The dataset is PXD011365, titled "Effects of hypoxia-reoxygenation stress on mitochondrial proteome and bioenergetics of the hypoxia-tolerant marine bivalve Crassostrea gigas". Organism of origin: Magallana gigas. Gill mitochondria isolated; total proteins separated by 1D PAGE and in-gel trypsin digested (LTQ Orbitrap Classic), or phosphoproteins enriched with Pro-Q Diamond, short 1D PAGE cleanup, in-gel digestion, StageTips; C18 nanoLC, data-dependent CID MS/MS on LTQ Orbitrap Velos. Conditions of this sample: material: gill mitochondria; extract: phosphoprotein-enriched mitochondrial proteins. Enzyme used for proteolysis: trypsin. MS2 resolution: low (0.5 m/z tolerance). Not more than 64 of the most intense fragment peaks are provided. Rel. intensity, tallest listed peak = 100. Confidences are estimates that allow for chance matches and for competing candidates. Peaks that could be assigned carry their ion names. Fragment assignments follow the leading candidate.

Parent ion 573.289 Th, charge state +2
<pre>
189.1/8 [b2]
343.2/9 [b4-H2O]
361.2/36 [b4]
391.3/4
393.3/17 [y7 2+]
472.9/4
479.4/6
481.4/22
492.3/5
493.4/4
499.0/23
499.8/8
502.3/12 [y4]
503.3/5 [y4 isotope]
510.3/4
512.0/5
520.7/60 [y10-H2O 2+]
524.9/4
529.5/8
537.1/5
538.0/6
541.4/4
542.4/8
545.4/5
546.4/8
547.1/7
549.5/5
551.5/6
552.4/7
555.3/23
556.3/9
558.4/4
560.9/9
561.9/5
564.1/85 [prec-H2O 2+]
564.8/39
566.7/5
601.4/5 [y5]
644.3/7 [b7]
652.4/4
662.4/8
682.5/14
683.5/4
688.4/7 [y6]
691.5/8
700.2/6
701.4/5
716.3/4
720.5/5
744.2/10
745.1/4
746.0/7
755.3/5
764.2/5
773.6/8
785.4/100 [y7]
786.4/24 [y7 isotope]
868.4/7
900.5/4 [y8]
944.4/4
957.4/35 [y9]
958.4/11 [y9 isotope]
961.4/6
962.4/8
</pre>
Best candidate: STGDPSVDLVR
Posterior probability: 0.90
PTMs: none
Elemental formula: C47H80N14O19
Bond coverage: 6 of 10
Protein match: SH2 domain-containing protein (A0A8W8L320)
Residues: 226-236
Precursor neutral mass: 1144.563 Da
Residues whose order the peaks leave open: S1-T2, D8-R11